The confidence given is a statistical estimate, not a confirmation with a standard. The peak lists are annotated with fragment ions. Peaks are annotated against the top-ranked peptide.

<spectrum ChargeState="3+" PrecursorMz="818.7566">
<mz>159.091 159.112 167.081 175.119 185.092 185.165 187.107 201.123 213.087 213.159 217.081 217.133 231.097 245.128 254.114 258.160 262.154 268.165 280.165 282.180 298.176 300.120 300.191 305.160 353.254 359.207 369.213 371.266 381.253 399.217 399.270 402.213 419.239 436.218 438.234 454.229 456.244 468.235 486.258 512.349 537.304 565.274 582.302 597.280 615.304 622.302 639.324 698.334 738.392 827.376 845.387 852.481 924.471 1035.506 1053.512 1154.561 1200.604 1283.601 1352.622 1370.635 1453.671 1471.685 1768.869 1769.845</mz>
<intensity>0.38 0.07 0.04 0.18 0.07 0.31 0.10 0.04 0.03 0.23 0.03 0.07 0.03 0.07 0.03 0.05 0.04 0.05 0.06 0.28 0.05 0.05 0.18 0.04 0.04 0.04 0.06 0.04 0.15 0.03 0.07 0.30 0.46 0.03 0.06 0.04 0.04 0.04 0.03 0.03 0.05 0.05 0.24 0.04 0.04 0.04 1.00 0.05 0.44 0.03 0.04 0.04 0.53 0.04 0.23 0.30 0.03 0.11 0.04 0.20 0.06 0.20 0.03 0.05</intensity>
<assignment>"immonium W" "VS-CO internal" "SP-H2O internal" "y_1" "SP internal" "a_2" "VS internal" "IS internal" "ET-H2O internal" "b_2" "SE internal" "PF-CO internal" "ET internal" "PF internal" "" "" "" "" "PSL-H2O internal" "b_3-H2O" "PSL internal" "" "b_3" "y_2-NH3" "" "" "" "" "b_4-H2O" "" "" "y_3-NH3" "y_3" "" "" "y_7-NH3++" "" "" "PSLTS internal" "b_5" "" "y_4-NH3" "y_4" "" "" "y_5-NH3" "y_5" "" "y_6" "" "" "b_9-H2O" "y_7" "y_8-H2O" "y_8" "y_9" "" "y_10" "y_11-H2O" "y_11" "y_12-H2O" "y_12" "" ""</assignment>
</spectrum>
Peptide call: IVSVISSPSLTSETEWVGYPFR
ID confidence: 99%
Modified residues: none
Share of listed intensity explained: 87%
Bonds covered: 14 of 21
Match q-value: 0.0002
Source protein: Mediator of RNA polymerase II transcription subunit 23 (MED23, Q9ULK4)
Species: Homo sapiens
Measured neutral mass: 2453.248 Da
Residues the ladder does not order: I1-V2, V4-I5, S6-L10, P20-F21

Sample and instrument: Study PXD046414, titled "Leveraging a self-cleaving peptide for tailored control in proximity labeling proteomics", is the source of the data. The sample is from Homo sapiens. The sample: material: cells; extract: streptavidin pull-down of biotinylated proteins. Enzyme used for proteolysis: trypsin. The instrument used was Q Exactive HF. Peaks come from MaxQuant's processed lists, in which most multiply charged fragments are given as 1+.